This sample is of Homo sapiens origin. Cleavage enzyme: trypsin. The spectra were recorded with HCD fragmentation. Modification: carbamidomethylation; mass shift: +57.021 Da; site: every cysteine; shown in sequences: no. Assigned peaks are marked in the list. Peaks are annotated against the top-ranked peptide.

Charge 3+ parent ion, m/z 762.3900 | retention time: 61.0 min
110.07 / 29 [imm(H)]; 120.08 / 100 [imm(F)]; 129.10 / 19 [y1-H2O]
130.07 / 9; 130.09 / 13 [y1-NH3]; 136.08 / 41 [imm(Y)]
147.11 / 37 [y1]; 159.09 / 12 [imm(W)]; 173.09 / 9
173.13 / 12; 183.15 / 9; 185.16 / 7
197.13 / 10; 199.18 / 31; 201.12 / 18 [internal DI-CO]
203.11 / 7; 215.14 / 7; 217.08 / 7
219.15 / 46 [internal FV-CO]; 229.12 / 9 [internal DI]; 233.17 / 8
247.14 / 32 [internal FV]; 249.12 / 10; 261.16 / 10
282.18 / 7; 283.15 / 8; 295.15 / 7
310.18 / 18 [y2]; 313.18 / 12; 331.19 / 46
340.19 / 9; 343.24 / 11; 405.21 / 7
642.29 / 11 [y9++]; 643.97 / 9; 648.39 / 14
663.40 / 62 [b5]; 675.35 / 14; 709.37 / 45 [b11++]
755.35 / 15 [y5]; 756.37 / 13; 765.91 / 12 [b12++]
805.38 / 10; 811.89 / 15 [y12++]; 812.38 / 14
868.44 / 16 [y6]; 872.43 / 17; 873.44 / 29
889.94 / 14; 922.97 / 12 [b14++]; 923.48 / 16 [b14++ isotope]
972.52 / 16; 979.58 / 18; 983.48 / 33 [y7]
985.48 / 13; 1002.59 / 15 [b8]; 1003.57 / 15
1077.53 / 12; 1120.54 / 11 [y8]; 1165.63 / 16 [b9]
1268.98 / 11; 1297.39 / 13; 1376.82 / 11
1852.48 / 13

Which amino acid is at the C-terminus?
Lysine (K).

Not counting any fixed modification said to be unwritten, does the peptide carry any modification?
No modification to report.

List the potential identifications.
RFVIFPIEYHDIWQMYK [confident, 99%]

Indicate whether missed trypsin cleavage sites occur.
Missed sites: 1, after R1.

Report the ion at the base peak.
The peak at m/z 120.08 comes from imm(F), that is, the immonium ion of phenylalanine.

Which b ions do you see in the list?
b5, b8, b9, b11, b12 and b14.